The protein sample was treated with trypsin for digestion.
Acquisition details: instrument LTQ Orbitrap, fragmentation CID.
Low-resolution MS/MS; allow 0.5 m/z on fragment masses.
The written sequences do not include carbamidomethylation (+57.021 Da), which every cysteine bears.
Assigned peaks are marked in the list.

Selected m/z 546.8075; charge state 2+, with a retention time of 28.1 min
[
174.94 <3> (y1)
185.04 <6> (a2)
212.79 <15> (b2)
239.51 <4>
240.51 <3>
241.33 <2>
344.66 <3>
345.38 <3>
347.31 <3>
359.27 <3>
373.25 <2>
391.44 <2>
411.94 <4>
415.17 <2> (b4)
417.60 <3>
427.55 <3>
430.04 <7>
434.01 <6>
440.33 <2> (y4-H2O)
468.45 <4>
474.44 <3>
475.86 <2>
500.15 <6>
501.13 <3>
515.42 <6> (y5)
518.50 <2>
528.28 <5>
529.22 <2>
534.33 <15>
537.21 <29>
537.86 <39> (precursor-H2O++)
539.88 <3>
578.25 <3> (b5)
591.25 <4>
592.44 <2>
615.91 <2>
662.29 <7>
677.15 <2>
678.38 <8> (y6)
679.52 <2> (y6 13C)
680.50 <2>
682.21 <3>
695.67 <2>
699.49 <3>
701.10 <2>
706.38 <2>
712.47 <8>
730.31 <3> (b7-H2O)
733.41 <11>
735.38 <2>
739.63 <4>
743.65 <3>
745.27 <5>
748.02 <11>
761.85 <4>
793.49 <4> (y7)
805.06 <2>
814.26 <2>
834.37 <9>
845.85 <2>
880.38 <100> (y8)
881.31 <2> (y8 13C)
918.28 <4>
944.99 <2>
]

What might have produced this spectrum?
* IVSDYGIGLR | almost certain, 99%

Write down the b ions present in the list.
b2, b4 and b5.

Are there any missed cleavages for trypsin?
There are none.

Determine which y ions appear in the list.
y1, y5, y6, y7 and y8.

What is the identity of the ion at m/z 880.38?
Ion y8 is the peak at m/z 880.38: the last 8 residues (SDYGIGLR), charge 1+.